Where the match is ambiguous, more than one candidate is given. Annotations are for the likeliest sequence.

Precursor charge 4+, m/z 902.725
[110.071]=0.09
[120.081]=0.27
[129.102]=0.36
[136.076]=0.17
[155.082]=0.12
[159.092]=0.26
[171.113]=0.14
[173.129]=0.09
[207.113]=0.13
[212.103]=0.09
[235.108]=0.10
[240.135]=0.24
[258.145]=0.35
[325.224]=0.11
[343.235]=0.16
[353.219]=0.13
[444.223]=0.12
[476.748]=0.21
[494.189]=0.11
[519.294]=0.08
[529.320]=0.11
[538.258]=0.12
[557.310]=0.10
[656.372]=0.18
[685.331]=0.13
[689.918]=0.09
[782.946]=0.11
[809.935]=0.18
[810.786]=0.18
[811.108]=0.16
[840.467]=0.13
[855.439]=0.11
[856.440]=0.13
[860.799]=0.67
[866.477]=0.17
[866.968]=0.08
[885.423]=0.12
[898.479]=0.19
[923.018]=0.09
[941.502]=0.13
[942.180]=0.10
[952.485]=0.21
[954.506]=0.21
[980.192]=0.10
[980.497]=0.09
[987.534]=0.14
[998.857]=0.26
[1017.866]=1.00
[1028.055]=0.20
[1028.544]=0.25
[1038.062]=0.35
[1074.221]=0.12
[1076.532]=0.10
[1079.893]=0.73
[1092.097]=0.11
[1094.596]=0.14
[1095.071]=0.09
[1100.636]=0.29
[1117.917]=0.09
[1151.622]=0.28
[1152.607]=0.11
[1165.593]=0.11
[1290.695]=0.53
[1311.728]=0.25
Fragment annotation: Imm-F = 120.08, int(PG) = 155.08, Imm-W = 159.09, b2 = 171.11, int(NP) = 212.10, b3-H2O = 240.14, b3 = 258.15, b4-H2O = 353.22, int(GSLW) = 444.22, b5 = 557.31, y12^2 = 689.92, y14^2 = 782.95, y15^2 = 840.47, y23^3 = 860.80, prec-NH3^4 = 898.48, y25^3 = 941.50, y17^2 = 954.51, y27^3 = 998.86, y28^3 = 1017.87, y18^2 = 1028.06, y29^3 = 1079.89, y19^2 = 1092.10, y32^3 = 1165.59, y23^2 = 1290.70
Best match: IGSLWGGDLEPGGWKFLDDADVALSLKNPPRQR [90%]
Elemental formula: C163H251N45O48
Calculated mass: 3606.8583 Da
Backbone bonds with an ion: 14 of 32
From protein: Pseudouridine synthase (Amuc_0242, B2UMD6)
Species: Akkermansia muciniphila

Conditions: Taxon: Akkermansia muciniphila ATCC BAA-835. Sample details: strain: MucT (ATCC BAA-835); material: cells; medium: basal medium; treatment: vehicle control; time: 21 h. Cleavage enzyme: trypsin. How were the spectra acquired? On Orbitrap Exploris 480, using HCD.